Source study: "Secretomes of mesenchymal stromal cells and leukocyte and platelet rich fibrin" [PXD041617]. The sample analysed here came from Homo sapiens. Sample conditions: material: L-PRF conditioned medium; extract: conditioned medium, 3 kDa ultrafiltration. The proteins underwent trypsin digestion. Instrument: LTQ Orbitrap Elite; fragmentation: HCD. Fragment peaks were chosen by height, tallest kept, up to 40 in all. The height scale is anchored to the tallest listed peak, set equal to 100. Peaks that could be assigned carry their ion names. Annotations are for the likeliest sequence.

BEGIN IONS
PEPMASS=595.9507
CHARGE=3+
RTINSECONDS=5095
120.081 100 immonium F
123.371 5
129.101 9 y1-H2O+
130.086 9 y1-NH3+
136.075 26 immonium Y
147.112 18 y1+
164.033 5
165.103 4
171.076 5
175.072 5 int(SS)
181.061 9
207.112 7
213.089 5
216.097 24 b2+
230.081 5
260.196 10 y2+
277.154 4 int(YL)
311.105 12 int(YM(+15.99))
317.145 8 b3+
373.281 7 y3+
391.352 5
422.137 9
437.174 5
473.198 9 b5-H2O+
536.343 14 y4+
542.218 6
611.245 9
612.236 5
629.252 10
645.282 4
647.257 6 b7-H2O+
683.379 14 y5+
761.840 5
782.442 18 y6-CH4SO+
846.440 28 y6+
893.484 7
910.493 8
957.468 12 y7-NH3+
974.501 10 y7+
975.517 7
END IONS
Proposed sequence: SQTSSSSFQYM(+15.99)YLLK (99%)
Modified residues: oxidation on M11 | Precursor mass error: +0.7 ppm | Matched intensity: 73% | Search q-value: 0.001 | Taxon: Homo sapiens | Measured neutral mass: 1784.830 Da | Specificity: one end was not made by the enzyme | Residues the ladder does not order: S1-Q2, S4-F8